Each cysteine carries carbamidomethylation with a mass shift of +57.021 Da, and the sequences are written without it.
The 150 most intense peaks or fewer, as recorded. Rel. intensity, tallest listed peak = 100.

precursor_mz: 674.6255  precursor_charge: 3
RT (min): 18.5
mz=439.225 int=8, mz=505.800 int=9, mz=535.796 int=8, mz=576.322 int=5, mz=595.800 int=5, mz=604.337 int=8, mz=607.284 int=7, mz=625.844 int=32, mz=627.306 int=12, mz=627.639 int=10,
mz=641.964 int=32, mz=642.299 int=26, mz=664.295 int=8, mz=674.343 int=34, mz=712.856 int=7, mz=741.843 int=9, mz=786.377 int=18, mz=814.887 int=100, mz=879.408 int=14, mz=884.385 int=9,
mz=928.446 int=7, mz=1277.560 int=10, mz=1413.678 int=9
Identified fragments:
535.796 y9^2+
786.377 y13^2+
814.887 y14^2+ +G
879.408 y15^2+ +E
712.856 y12-18^2+
641.964 parent-98^3+
642.299 parent-98^3+ 13C
Suggested sequence: S[Phospho]PEGEQEDRPGLHAYEK, good, 90%
Modified residues: phosphorylation on S1; Formula: C82H125N24O34P; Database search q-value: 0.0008; Protein match: Lymphocyte-specific protein 1 (LSP1, P33241); Organism: Homo sapiens; Precursor neutral mass: 2020.855 Da; Order not shown by the fragments: S1-P2, E5-D8, R9-K17

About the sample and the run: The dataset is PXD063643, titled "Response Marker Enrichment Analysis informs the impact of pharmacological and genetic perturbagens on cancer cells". organism=Homo sapiens. Sample details: strain: MV4-11; material: acute myeloid leukaemia cell line cells; health: acute myeloid leukaemia; extract: phosphopeptide enrichment (TiO2). Proteins were digested with trypsin. Instrument of acquisition: Q Exactive.